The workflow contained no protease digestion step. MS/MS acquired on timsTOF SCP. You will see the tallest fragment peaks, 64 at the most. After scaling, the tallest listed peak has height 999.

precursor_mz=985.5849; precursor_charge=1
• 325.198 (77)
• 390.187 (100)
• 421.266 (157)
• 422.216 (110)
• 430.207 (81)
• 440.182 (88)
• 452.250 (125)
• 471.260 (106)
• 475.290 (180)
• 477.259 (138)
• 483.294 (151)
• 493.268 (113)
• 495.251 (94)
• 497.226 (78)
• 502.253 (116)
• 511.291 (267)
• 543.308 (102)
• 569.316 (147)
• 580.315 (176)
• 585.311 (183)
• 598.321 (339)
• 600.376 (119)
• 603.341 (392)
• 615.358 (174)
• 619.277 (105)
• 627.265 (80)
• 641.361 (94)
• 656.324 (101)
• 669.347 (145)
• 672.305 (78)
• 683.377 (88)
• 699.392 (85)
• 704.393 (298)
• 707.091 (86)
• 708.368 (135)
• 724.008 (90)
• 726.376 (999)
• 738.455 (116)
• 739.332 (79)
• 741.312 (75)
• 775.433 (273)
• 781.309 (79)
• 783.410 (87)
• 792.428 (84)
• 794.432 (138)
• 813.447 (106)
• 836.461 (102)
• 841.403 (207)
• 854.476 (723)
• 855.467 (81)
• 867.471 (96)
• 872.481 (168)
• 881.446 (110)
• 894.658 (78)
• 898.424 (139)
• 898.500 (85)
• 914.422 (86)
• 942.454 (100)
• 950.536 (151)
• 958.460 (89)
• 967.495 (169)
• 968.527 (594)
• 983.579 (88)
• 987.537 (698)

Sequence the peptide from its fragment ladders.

The precursor m/z of 985.5849 at charge 1+ translates to a neutral mass of 984.578 Da.

With water plus a proton (19.018) as the starting point, the y ladder from the C-terminus reads:
y? 475.290: +456.272 = a stretch of undetermined residues
y? 603.341: +128.051 = Q
y? 704.393: +101.052 = T
y? 775.433: +71.040 = A
y? 872.481: +97.048 = P
Step from the final y ion to the whole peptide (MH+): 113.10 = L/I

Starting from a proton (1.007), the b series reads from the N-terminus:
b? 511.291: +510.284 = a stretch of undetermined residues
b? 598.321: +87.030 = S
b? 726.376: +128.055 = Q
b? 854.476: +128.100 = K
How far from the last b ion to MH+ minus water? 113.10 = L/I

Spectrum assigned to IPATQSQKI (calc. 984.560 Da). The mass differences alone cannot distinguish L from I.

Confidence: 99%
Labelled peaks: 726.376 (b7); 854.476 (b8); 968.527 (prec-NH3); 603.341 (y5); 598.321 (b6); 704.393 (y6); 775.433 (y7); 511.291 (b5); 475.290 (y4); 580.315 (b6-H2O); 872.481 (y8); 483.294 (a5); 708.368 (b7-H2O); 493.268 (b5-H2O); 836.461 (b8-H2O); 855.467 (y8-NH3)